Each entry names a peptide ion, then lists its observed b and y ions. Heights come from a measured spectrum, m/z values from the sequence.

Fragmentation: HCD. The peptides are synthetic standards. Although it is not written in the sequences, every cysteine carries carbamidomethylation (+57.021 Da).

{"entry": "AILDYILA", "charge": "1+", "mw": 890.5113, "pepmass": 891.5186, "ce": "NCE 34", "ms2": [
  {"mz": 185.13, "intensity": 509, "label": "b2"},
  {"mz": 203.14, "intensity": 80, "label": "y2"},
  {"mz": 298.21, "intensity": 250, "label": "b3"},
  {"mz": 316.22, "intensity": 20, "label": "y3"},
  {"mz": 413.24, "intensity": 769, "label": "b4"},
  {"mz": 576.30, "intensity": 999, "label": "b5"},
  {"mz": 689.39, "intensity": 230, "label": "b6"},
  {"mz": 802.47, "intensity": 20, "label": "b7"}
]}

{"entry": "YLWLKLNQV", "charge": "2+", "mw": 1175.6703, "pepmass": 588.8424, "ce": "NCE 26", "ms2": [
  {"mz": 118.09, "intensity": 30, "label": "y1"},
  {"mz": 246.14, "intensity": 30, "label": "y2"},
  {"mz": 277.15, "intensity": 430, "label": "b2"},
  {"mz": 360.19, "intensity": 20, "label": "y3"},
  {"mz": 450.77, "intensity": 90, "label": "y7(2+)"},
  {"mz": 463.23, "intensity": 140, "label": "b3"},
  {"mz": 473.27, "intensity": 20, "label": "y4"},
  {"mz": 507.31, "intensity": 10, "label": "y8(2+)"},
  {"mz": 530.30, "intensity": 30, "label": "b8(2+)"},
  {"mz": 576.32, "intensity": 40, "label": "b4"},
  {"mz": 601.37, "intensity": 200, "label": "y5"},
  {"mz": 704.41, "intensity": 10, "label": "b5"},
  {"mz": 714.45, "intensity": 300, "label": "y6"},
  {"mz": 817.50, "intensity": 30, "label": "b6"},
  {"mz": 900.53, "intensity": 999, "label": "y7"},
  {"mz": 931.54, "intensity": 60, "label": "b7"},
  {"mz": 1013.61, "intensity": 60, "label": "y8"},
  {"mz": 1059.60, "intensity": 50, "label": "b8"}
]}

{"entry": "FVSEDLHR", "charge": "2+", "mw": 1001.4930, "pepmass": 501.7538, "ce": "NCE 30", "ms2": [
  {"mz": 175.12, "intensity": 80, "label": "y1"},
  {"mz": 247.14, "intensity": 130, "label": "b2"},
  {"mz": 312.18, "intensity": 30, "label": "y2"},
  {"mz": 334.18, "intensity": 10, "label": "b3"},
  {"mz": 378.69, "intensity": 80, "label": "y6(2+)"},
  {"mz": 425.26, "intensity": 90, "label": "y3"},
  {"mz": 428.22, "intensity": 50, "label": "y7(2+)"},
  {"mz": 540.29, "intensity": 110, "label": "y4"},
  {"mz": 669.33, "intensity": 80, "label": "y5"},
  {"mz": 756.36, "intensity": 999, "label": "y6"},
  {"mz": 855.43, "intensity": 80, "label": "y7"}
]}

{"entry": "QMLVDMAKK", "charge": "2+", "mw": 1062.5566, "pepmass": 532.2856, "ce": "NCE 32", "ms2": [
  {"mz": 147.11, "intensity": 696, "label": "y1"},
  {"mz": 239.15, "intensity": 25, "label": "y4(2+)"},
  {"mz": 260.11, "intensity": 202, "label": "b2"},
  {"mz": 275.21, "intensity": 341, "label": "y2"},
  {"mz": 346.19, "intensity": 101, "label": "y6(2+)"},
  {"mz": 346.24, "intensity": 202, "label": "y3"},
  {"mz": 373.19, "intensity": 101, "label": "b3"},
  {"mz": 402.74, "intensity": 101, "label": "y7(2+)"},
  {"mz": 459.23, "intensity": 89, "label": "b8(2+)"},
  {"mz": 472.26, "intensity": 38, "label": "b4"},
  {"mz": 477.29, "intensity": 443, "label": "y4"},
  {"mz": 592.31, "intensity": 999, "label": "y5"},
  {"mz": 691.38, "intensity": 708, "label": "y6"},
  {"mz": 804.46, "intensity": 746, "label": "y7"},
  {"mz": 917.46, "intensity": 101, "label": "b8"},
  {"mz": 935.51, "intensity": 164, "label": "y8"}
]}

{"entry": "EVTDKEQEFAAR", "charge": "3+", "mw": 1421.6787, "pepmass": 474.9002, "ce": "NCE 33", "ms2": [
  {"mz": 159.10, "intensity": 20, "label": "y3(2+)"},
  {"mz": 175.12, "intensity": 310, "label": "y1"},
  {"mz": 229.12, "intensity": 70, "label": "b2"},
  {"mz": 232.63, "intensity": 70, "label": "y4(2+)"},
  {"mz": 246.16, "intensity": 300, "label": "y2"},
  {"mz": 317.19, "intensity": 839, "label": "y3"},
  {"mz": 464.26, "intensity": 999, "label": "y4"},
  {"mz": 489.75, "intensity": 549, "label": "y8(2+)"},
  {"mz": 547.27, "intensity": 360, "label": "y9(2+)"},
  {"mz": 589.27, "intensity": 200, "label": "b10(2+)"},
  {"mz": 593.30, "intensity": 539, "label": "y5"},
  {"mz": 597.79, "intensity": 629, "label": "y10(2+)"},
  {"mz": 647.33, "intensity": 30, "label": "y11(2+)"},
  {"mz": 721.36, "intensity": 440, "label": "y6"},
  {"mz": 830.39, "intensity": 10, "label": "b7"},
  {"mz": 850.41, "intensity": 579, "label": "y7"},
  {"mz": 978.50, "intensity": 70, "label": "y8"},
  {"mz": 1093.53, "intensity": 10, "label": "y9"}
]}

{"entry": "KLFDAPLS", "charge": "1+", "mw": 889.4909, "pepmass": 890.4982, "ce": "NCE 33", "ms2": [
  {"mz": 219.13, "intensity": 50, "label": "y2"},
  {"mz": 242.19, "intensity": 80, "label": "b2"},
  {"mz": 316.19, "intensity": 699, "label": "y3"},
  {"mz": 387.22, "intensity": 170, "label": "y4"},
  {"mz": 389.25, "intensity": 500, "label": "b3"},
  {"mz": 504.28, "intensity": 470, "label": "b4"},
  {"mz": 575.32, "intensity": 999, "label": "b5"},
  {"mz": 672.37, "intensity": 70, "label": "b6"},
  {"mz": 785.46, "intensity": 200, "label": "b7"}
]}

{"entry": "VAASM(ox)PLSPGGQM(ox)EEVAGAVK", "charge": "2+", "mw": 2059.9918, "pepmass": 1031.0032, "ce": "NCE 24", "ms2": [
  {"mz": 147.11, "intensity": 27, "label": "y1"},
  {"mz": 171.11, "intensity": 13, "label": "b2"},
  {"mz": 242.15, "intensity": 27, "label": "b3"},
  {"mz": 246.18, "intensity": 40, "label": "y2"},
  {"mz": 317.22, "intensity": 27, "label": "y3"},
  {"mz": 329.18, "intensity": 27, "label": "b4"},
  {"mz": 374.24, "intensity": 81, "label": "y4"},
  {"mz": 445.28, "intensity": 95, "label": "y5"},
  {"mz": 476.22, "intensity": 351, "label": "b5"},
  {"mz": 544.35, "intensity": 40, "label": "y6"},
  {"mz": 644.81, "intensity": 40, "label": "y13(2+)"},
  {"mz": 686.35, "intensity": 175, "label": "b7"},
  {"mz": 688.33, "intensity": 27, "label": "y14(2+)"},
  {"mz": 773.39, "intensity": 270, "label": "b8"},
  {"mz": 793.40, "intensity": 351, "label": "y16(2+)"},
  {"mz": 802.43, "intensity": 13, "label": "y8"},
  {"mz": 866.92, "intensity": 108, "label": "y17(2+)"},
  {"mz": 910.43, "intensity": 54, "label": "y18(2+)"},
  {"mz": 945.95, "intensity": 67, "label": "y19(2+)"},
  {"mz": 949.47, "intensity": 27, "label": "y9"},
  {"mz": 981.47, "intensity": 27, "label": "y20(2+)"},
  {"mz": 1077.52, "intensity": 13, "label": "y10"},
  {"mz": 1134.55, "intensity": 27, "label": "y11"},
  {"mz": 1191.57, "intensity": 40, "label": "y12"},
  {"mz": 1288.62, "intensity": 999, "label": "y13"},
  {"mz": 1375.65, "intensity": 310, "label": "y14"},
  {"mz": 1488.74, "intensity": 27, "label": "y15"},
  {"mz": 1585.79, "intensity": 513, "label": "y16"},
  {"mz": 1616.73, "intensity": 13, "label": "b16"}
]}

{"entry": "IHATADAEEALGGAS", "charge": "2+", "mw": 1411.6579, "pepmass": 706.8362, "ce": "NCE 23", "ms2": [
  {"mz": 106.05, "intensity": 40, "label": "y1"},
  {"mz": 177.09, "intensity": 160, "label": "y2"},
  {"mz": 234.11, "intensity": 80, "label": "y3"},
  {"mz": 251.15, "intensity": 60, "label": "b2"},
  {"mz": 291.13, "intensity": 390, "label": "y4"},
  {"mz": 322.19, "intensity": 20, "label": "b3"},
  {"mz": 404.21, "intensity": 230, "label": "y5"},
  {"mz": 423.24, "intensity": 20, "label": "b4"},
  {"mz": 469.71, "intensity": 170, "label": "b9(2+)"},
  {"mz": 475.25, "intensity": 90, "label": "y6"},
  {"mz": 494.27, "intensity": 30, "label": "b5"},
  {"mz": 505.23, "intensity": 480, "label": "b10(2+)"},
  {"mz": 561.77, "intensity": 310, "label": "b11(2+)"},
  {"mz": 590.29, "intensity": 390, "label": "b12(2+)"},
  {"mz": 604.29, "intensity": 70, "label": "y7"},
  {"mz": 609.30, "intensity": 50, "label": "b6"},
  {"mz": 618.80, "intensity": 999, "label": "b13(2+)"},
  {"mz": 650.29, "intensity": 20, "label": "y14(2+)"},
  {"mz": 654.31, "intensity": 539, "label": "b14(2+)"},
  {"mz": 680.34, "intensity": 70, "label": "b7"},
  {"mz": 733.34, "intensity": 20, "label": "y8"},
  {"mz": 809.38, "intensity": 110, "label": "b8"},
  {"mz": 938.42, "intensity": 180, "label": "b9"},
  {"mz": 1009.46, "intensity": 509, "label": "b10"},
  {"mz": 1122.54, "intensity": 450, "label": "b11"},
  {"mz": 1162.52, "intensity": 10, "label": "y13"},
  {"mz": 1179.56, "intensity": 150, "label": "b12"},
  {"mz": 1236.59, "intensity": 120, "label": "b13"}
]}

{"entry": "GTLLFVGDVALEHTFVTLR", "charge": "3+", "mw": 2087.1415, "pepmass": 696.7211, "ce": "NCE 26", "ms2": [
  {"mz": 159.08, "intensity": 30, "label": "b2"},
  {"mz": 175.12, "intensity": 40, "label": "y1"},
  {"mz": 272.16, "intensity": 140, "label": "b3"},
  {"mz": 385.24, "intensity": 120, "label": "b4"},
  {"mz": 389.25, "intensity": 30, "label": "y3"},
  {"mz": 488.32, "intensity": 20, "label": "y4"},
  {"mz": 532.31, "intensity": 80, "label": "b5"},
  {"mz": 558.31, "intensity": 10, "label": "y9(2+)"},
  {"mz": 593.83, "intensity": 50, "label": "y10(2+)"},
  {"mz": 631.38, "intensity": 40, "label": "b6"},
  {"mz": 635.39, "intensity": 20, "label": "y5"},
  {"mz": 643.37, "intensity": 70, "label": "y11(2+)"},
  {"mz": 700.88, "intensity": 80, "label": "y12(2+)"},
  {"mz": 729.39, "intensity": 619, "label": "y13(2+)"},
  {"mz": 736.44, "intensity": 40, "label": "y6"},
  {"mz": 778.93, "intensity": 609, "label": "y14(2+)"},
  {"mz": 852.46, "intensity": 999, "label": "y15(2+)"},
  {"mz": 873.49, "intensity": 80, "label": "y7"},
  {"mz": 909.00, "intensity": 320, "label": "y16(2+)"},
  {"mz": 965.54, "intensity": 50, "label": "y17(2+)"},
  {"mz": 1002.54, "intensity": 60, "label": "y8"},
  {"mz": 1115.62, "intensity": 40, "label": "y9"},
  {"mz": 1186.66, "intensity": 30, "label": "y10"}
]}

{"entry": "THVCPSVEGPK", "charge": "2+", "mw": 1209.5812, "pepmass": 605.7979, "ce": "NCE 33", "ms2": [
  {"mz": 147.11, "intensity": 100, "label": "y1"},
  {"mz": 239.11, "intensity": 999, "label": "b2"},
  {"mz": 244.17, "intensity": 90, "label": "y2"},
  {"mz": 301.19, "intensity": 260, "label": "y3"},
  {"mz": 338.18, "intensity": 400, "label": "b3"},
  {"mz": 430.23, "intensity": 130, "label": "y4"},
  {"mz": 498.21, "intensity": 80, "label": "b4"},
  {"mz": 529.30, "intensity": 30, "label": "y5"},
  {"mz": 555.27, "intensity": 240, "label": "y10(2+)"},
  {"mz": 616.33, "intensity": 40, "label": "y6"},
  {"mz": 713.38, "intensity": 390, "label": "y7"},
  {"mz": 781.37, "intensity": 20, "label": "b7"},
  {"mz": 873.41, "intensity": 549, "label": "y8"},
  {"mz": 967.43, "intensity": 20, "label": "b9"},
  {"mz": 972.48, "intensity": 659, "label": "y9"},
  {"mz": 1064.48, "intensity": 20, "label": "b10"}
]}

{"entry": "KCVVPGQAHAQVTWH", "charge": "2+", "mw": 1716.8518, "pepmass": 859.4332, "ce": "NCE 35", "ms2": [
  {"mz": 156.08, "intensity": 999, "label": "y1"},
  {"mz": 289.13, "intensity": 260, "label": "b2"},
  {"mz": 342.16, "intensity": 260, "label": "y2"},
  {"mz": 388.20, "intensity": 400, "label": "b3"},
  {"mz": 443.20, "intensity": 140, "label": "y3"},
  {"mz": 487.27, "intensity": 410, "label": "b4"},
  {"mz": 489.25, "intensity": 50, "label": "b9(2+)"},
  {"mz": 524.77, "intensity": 40, "label": "b10(2+)"},
  {"mz": 542.27, "intensity": 50, "label": "y4"},
  {"mz": 567.78, "intensity": 40, "label": "y10(2+)"},
  {"mz": 588.80, "intensity": 80, "label": "b11(2+)"},
  {"mz": 616.30, "intensity": 140, "label": "y11(2+)"},
  {"mz": 638.33, "intensity": 40, "label": "b12(2+)"},
  {"mz": 665.84, "intensity": 20, "label": "y12(2+)"},
  {"mz": 670.33, "intensity": 70, "label": "y5"},
  {"mz": 688.86, "intensity": 30, "label": "b13(2+)"},
  {"mz": 741.37, "intensity": 150, "label": "y6"},
  {"mz": 795.39, "intensity": 40, "label": "y14(2+)"},
  {"mz": 840.44, "intensity": 50, "label": "b8"},
  {"mz": 878.43, "intensity": 130, "label": "y7"},
  {"mz": 949.46, "intensity": 90, "label": "y8"},
  {"mz": 977.50, "intensity": 40, "label": "b9"},
  {"mz": 1048.54, "intensity": 160, "label": "b10"},
  {"mz": 1077.52, "intensity": 90, "label": "y9"},
  {"mz": 1134.54, "intensity": 80, "label": "y10"},
  {"mz": 1176.59, "intensity": 50, "label": "b11"},
  {"mz": 1231.60, "intensity": 699, "label": "y11"},
  {"mz": 1330.67, "intensity": 80, "label": "y12"}
]}